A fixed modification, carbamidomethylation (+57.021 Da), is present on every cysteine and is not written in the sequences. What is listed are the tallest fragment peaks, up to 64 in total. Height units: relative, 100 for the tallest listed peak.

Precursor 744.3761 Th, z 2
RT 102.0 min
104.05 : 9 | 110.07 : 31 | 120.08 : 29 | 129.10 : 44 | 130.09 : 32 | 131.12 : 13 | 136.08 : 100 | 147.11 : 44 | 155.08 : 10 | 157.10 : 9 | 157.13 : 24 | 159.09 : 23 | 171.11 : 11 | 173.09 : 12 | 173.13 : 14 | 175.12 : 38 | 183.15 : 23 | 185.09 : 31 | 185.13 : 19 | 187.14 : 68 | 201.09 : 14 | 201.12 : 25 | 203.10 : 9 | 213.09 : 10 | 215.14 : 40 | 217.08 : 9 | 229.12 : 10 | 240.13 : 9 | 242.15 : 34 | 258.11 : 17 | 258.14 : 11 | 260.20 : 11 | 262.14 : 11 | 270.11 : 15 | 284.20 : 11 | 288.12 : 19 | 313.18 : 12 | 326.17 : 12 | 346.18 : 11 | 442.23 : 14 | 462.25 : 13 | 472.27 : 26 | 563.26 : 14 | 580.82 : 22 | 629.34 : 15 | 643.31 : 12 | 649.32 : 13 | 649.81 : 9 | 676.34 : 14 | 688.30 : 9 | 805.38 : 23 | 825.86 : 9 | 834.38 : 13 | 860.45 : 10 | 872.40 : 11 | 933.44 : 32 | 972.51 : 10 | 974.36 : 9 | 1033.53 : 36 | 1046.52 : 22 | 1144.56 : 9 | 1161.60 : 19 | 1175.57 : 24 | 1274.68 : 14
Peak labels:
- y1, 175.12
- y4, 563.26
- y5, 676.34
- y6, 805.38
- y7, 933.44
- y8, 1046.52
- y9, 1175.57
- b2, 185.13
- b3, 313.18
- b4, 442.23
- y10-H2O²⁺, 643.31
- a2, 157.13
Shortlist: {"ALQELQELCLDR": "99%"}
Mods: only the fixed ones | Monoisotopic mass: 1486.7450 Da | Precursor mass error: -4.9 ppm | Share of listed intensity explained: 19% | Bonds covered: 8 of 11 | Species: Sparus aurata

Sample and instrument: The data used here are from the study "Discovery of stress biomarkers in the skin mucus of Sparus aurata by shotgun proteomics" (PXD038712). Biological source: Sparus aurata. Conditions of this sample: material: skin mucus; treatment: hypoxia. Digested with trypsin. Mass spectrometer: Q Exactive.